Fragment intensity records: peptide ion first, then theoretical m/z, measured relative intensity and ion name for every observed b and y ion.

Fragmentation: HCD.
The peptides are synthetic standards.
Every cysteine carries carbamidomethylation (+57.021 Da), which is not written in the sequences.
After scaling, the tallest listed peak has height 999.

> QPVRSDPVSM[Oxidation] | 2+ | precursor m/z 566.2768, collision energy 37
166.053	816	y1
253.085	999	y2
352.154	16	y3
449.206	79	y4
481.288	16	b4
483.754	38	b9 2+
568.320	70	b5
683.347	307	b6
780.400	32	b7
807.367	19	y7
879.468	98	b8
906.435	31	y8
966.500	36	b9

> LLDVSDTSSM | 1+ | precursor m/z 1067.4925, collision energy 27
150.058	25	y1
227.175	171	b2
237.090	66	y2
324.122	98	y3
342.202	999	b3
425.170	73	y4
441.271	315	b4
528.303	265	b5
540.197	63	y5
643.330	292	b6
744.377	385	b7
831.409	160	b8
841.324	35	y8
918.441	106	b9

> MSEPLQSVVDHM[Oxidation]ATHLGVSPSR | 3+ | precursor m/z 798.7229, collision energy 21
219.080	60	b2
348.122	106	b3
602.326	112	y6
654.828	140	y12 2+
686.318	97	b6
712.341	137	y13 2+
761.875	283	y14 2+
811.409	168	y15 2+
854.925	421	y16 2+
896.921	176	b16 2+
918.955	224	y17 2+
975.497	143	y18 2+
1024.023	999	y19 2+
1088.544	125	y20 2+
1132.060	147	y21 2+

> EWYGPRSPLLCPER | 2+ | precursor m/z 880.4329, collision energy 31
175.119	567	y1
316.129	210	b2
401.214	218	y3
479.193	23	b3
536.214	22	b4
561.245	144	y4
600.314	18	b10 2+
612.830	69	y10 2+
641.340	103	y11 2+
674.329	76	y5
722.872	90	y12 2+
787.413	20	y6
789.368	80	b6
815.912	999	y13 2+
876.400	63	b7
884.466	331	y7
971.498	215	y8
1086.537	77	b9
1199.621	212	b10
1359.651	240	b11
1456.704	20	b12
1585.747	244	b13

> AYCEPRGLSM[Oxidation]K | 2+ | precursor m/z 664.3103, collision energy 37
147.113	619	y1
235.108	634	b2
294.148	261	y2
381.180	179	y3
395.138	517	b3
402.723	185	y7 2+
494.264	39	y4
524.181	55	b4
547.260	298	y9 2+
551.286	67	y5
628.792	154	y10 2+
707.387	46	y6
777.335	137	b6
804.440	999	y7
834.356	114	b7
933.482	267	y8
947.440	297	b8
1034.472	407	b9
1093.513	522	y9
1181.508	54	b10

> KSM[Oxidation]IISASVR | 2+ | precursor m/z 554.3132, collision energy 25
175.119	186	y1
216.134	159	b2
274.187	22	y2
361.219	64	y3
363.170	126	b3
374.207	17	b7 2+
432.257	115	y4
446.750	54	y8 2+
476.254	156	b4
490.266	168	y9 2+
519.289	641	y5
589.338	199	b5
632.373	673	y6
676.370	36	b6
745.457	415	y7
747.407	31	b7
834.439	46	b8
892.492	290	y8
933.507	53	b9
979.524	999	y9

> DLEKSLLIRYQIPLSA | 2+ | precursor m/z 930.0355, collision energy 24
177.087	34	y2
229.118	47	b2
290.171	24	y3
358.161	22	b3
387.224	999	y4
486.256	32	b4
500.308	114	y5
573.288	41	b5
680.385	70	b11 2+
686.372	64	b6
736.927	412	b12 2+
751.459	70	y13 2+
785.454	116	b13 2+
799.456	49	b7
815.980	54	y14 2+
841.996	305	b14 2+
872.522	66	y15 2+
885.512	314	b15 2+
912.540	143	b8
947.531	144	y8
1060.615	99	y9
1068.641	40	b9
1173.699	50	y10
1286.783	26	y11
1359.763	45	b11
1373.815	54	y12
1472.847	276	b12

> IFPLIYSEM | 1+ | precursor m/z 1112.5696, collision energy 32
150.058	31	y1
261.160	667	b2
279.101	78	y2
358.213	999	b3
366.133	105	y3
471.297	708	b4
529.196	129	y4
584.381	210	b5
642.280	61	y5
747.444	65	b6
852.417	266	y7
999.486	30	y8

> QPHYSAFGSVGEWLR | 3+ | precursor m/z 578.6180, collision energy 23
175.119	45	y1
288.203	19	y2
330.677	13	y5 2+
380.211	93	y6 2+
416.193	16	b7 2+
423.727	11	y7 2+
444.704	20	b8 2+
452.238	17	y8 2+
474.282	102	y3
488.220	102	b9 2+
525.772	36	y9 2+
537.754	14	b10 2+
566.265	15	b11 2+
603.325	94	y4
660.346	999	y5
684.310	63	b6
759.415	131	y6
831.378	44	b7
846.447	57	y7
888.400	57	b8
903.468	110	y8
975.432	116	b9

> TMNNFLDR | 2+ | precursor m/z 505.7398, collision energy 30
175.119	159	y1
233.095	166	b2
290.146	89	y2
347.138	25	b3
389.696	4	y6 2+
403.230	157	y3
455.216	27	y7 2+
461.181	7	b4
550.298	152	y4
608.250	4	b5
664.341	226	y5
778.384	999	y6
909.425	57	y7

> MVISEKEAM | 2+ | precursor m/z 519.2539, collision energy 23
150.058	163	y1
231.116	608	b2
344.200	76	b3
694.308	389	y6
807.392	999	y7
888.450	164	b8
906.460	90	y8

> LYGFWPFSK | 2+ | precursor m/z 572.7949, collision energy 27
147.113	11	y1
234.145	27	y2
277.155	213	b2
332.676	4	y5 2+
334.176	79	b3
381.213	14	y3
406.211	8	y6 2+
478.266	288	y4
481.245	13	b4
516.253	63	y8 2+
664.345	173	y5
667.324	17	b5
764.377	5	b6
811.414	70	y6
868.435	999	y7
911.445	5	b7
1031.499	228	y8